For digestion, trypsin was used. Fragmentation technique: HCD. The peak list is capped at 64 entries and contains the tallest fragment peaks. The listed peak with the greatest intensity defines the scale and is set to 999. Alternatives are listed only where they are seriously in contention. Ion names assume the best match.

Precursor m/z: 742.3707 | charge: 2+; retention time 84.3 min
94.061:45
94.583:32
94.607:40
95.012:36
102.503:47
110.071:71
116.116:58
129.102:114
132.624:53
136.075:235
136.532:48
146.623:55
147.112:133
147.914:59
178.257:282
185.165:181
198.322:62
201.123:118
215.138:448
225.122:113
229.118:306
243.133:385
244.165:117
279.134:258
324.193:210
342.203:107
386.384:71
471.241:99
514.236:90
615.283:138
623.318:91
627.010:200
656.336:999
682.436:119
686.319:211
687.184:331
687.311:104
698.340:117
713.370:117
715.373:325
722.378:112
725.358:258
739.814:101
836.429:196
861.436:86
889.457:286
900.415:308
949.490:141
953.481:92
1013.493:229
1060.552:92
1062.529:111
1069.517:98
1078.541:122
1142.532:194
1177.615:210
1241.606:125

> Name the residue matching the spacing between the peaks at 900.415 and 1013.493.
Gap: 113.078 | Match: leucine or isoleucine (L/I) | Residue mass: 113.084

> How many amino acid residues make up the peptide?
13 amino acid residues.

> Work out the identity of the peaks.
147.112 y1
514.236 y4
615.283 y5
686.319 y6
900.415 y8
1013.493 y9
1142.532 y10
1241.606 y11
243.133 b2
342.203 b3
471.241 b4
129.102 y1-H2O
1078.541 y10-CH4SO
1177.615 y11-CH4SO
225.122 b2-H2O
324.193 b3-H2O
215.138 a2
136.075 immonium Y

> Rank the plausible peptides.
EIVEIDVATYGM[Oxidation]K
Confidence in the match: secure
Alternatives: none close

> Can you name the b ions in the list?
b2, b3 and b4.